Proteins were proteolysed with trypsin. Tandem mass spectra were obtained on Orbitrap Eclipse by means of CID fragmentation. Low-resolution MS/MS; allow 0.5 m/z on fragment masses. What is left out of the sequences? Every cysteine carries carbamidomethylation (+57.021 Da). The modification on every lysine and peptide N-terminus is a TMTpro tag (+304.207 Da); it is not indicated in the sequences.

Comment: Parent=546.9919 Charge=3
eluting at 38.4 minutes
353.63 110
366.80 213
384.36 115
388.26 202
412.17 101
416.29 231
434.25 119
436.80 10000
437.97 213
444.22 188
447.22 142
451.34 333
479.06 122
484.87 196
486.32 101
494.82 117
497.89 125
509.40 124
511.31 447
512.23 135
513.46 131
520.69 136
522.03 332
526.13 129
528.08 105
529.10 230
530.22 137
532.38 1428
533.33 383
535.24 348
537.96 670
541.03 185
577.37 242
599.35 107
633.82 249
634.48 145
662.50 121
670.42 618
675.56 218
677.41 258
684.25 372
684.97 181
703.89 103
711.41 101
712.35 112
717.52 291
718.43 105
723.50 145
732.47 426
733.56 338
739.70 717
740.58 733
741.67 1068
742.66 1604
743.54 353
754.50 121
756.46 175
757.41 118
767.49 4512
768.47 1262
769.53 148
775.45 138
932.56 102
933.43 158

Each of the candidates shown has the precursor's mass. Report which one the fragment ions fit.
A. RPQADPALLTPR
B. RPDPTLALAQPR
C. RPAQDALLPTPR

A fits best.

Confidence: confident
Fragment annotation: 436.80 [b(5)++], 532.38 [y(10)-H2O++], 577.37 [b(8)++], 633.82 [b(9)++], 670.42 [y(6)+], 767.49 [y(7)+], 768.47 [y(7)+ 13C]